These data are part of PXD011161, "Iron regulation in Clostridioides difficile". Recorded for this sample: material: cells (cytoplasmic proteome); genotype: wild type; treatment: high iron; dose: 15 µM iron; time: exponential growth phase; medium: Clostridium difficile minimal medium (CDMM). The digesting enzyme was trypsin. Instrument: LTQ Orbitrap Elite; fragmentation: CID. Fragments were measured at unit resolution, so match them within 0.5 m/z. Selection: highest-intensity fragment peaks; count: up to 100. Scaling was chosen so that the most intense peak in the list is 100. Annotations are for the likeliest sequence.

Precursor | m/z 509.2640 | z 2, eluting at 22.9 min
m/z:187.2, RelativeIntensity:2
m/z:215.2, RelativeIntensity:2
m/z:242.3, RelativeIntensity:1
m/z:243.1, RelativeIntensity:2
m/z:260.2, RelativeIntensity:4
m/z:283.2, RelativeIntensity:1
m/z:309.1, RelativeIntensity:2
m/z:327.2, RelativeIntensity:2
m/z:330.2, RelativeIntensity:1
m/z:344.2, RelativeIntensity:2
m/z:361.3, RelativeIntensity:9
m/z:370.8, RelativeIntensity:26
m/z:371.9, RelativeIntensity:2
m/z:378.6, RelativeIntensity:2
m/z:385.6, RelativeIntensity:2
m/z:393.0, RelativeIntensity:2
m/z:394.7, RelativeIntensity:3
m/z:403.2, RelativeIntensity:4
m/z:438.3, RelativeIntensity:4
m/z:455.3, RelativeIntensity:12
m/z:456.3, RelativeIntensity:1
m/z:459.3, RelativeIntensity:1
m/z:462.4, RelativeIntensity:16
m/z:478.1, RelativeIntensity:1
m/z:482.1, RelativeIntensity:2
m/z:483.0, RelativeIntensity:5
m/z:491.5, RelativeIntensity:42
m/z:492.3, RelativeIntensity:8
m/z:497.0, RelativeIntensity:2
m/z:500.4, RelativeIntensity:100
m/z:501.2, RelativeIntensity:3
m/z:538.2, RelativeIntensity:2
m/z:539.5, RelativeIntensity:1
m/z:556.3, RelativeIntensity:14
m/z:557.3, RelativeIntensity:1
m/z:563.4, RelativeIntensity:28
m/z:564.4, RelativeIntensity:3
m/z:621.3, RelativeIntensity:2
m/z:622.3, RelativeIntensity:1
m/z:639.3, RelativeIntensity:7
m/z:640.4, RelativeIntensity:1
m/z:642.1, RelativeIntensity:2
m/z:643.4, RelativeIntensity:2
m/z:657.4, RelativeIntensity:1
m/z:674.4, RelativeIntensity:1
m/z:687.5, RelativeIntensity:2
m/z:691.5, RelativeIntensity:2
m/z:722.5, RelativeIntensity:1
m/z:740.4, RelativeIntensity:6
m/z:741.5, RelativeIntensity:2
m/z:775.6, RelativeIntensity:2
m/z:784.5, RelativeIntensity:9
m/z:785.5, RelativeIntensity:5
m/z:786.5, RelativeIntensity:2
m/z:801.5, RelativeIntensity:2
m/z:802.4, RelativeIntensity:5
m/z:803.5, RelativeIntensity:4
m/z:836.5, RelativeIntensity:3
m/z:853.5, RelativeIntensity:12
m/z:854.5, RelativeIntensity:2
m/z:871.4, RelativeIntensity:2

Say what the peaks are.
  260.2 y2 +IK
  361.3 y3 +T
  462.4 y4 +T
  563.4 y5 +T
  691.5 y6 +Q
  403.2 y7++ +N
  327.2 b3 +[Gln->pyro-Glu]-QTN
  455.3 b4 +Q
  556.3 b5 +T
  438.3 b4-NH3
  639.3 b6-H2O
  740.4 b7-H2O
  853.5 b8-H2O
  500.4 precursor-H2O++
  456.3 b4 iso1
  557.3 b5 iso1
  564.4 y5 iso1
  741.5 b7-H2O iso1

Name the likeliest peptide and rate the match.
[Gln->pyro-Glu]-QTNQTTTIK
Confidence: 99%

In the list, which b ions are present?
b3, b4 and b5.

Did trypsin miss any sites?
Zero missed sites.

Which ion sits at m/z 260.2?
That's y2 at m/z 260.2, in other words the last 2 residues (IK), charge 1+.